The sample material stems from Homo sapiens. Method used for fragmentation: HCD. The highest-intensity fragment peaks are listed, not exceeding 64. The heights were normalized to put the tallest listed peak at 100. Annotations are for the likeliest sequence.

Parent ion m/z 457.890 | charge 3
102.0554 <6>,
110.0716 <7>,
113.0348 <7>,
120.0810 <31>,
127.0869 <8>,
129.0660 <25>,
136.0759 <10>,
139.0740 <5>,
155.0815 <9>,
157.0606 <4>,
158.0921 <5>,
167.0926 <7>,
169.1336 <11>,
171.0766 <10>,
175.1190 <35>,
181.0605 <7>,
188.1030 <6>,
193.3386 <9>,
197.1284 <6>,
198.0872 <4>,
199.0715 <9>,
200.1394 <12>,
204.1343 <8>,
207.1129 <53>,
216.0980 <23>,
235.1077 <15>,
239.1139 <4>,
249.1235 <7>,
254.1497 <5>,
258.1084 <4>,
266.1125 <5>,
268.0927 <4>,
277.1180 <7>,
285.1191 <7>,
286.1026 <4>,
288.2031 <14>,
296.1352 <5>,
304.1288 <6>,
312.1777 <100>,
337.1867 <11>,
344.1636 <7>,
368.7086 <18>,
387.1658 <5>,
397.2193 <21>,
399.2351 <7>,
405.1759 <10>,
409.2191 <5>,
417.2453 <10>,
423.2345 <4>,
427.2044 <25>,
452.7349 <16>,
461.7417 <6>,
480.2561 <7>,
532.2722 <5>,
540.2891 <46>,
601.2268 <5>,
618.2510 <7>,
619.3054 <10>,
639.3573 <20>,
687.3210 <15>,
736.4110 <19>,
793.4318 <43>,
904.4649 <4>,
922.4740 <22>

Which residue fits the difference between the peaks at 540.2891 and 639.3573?
The gap equals 99.0682 and corresponds to valine (V), which has a residue mass of 99.0684.

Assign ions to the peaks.
y2 = 312.1777; int(SF-CO) = 207.1129; y4 = 540.2891; y7 = 793.4318; y1 = 175.1190; Imm-F = 120.0810; y3 = 427.2044; b2 = 216.0980; y8 = 922.4740; y7++ = 397.2193; y5 = 639.3573; y6 = 736.4110; y6++ = 368.7086; y8-H2O++ = 452.7349; int(SF) = 235.1077; int(PV-CO) = 169.1336; b2-NH3 = 199.0715; int(GP) = 155.0815; int(GP-CO) = 127.0869; int(FE-CO) = 249.1235; Imm-H = 110.0716; b3-H2O = 285.1191; b6-H2O = 618.2510; int(FE) = 277.1180; a2 = 188.1030; Imm-E = 102.0554; int(PV) = 197.1284; y8++ = 461.7417; y1-NH3 = 158.0921; int(GPV) = 254.1497; y8-H2O = 904.4649; b3-NH3 = 286.1026; b2-H2O = 198.0872

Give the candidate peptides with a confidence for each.
* TNSFEGPVLDHR	90%

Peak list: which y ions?
y1, y2, y3, y4, y5, y6, y7 and y8.

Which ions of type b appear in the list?
b2.

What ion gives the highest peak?
What appears at m/z 312.1777 is y2, namely the last 2 residues (HR), charge 1+.

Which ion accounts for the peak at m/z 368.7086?
The signal at m/z 368.7086 corresponds to y6++, namely the last 6 residues (PVLDHR), charge 2+.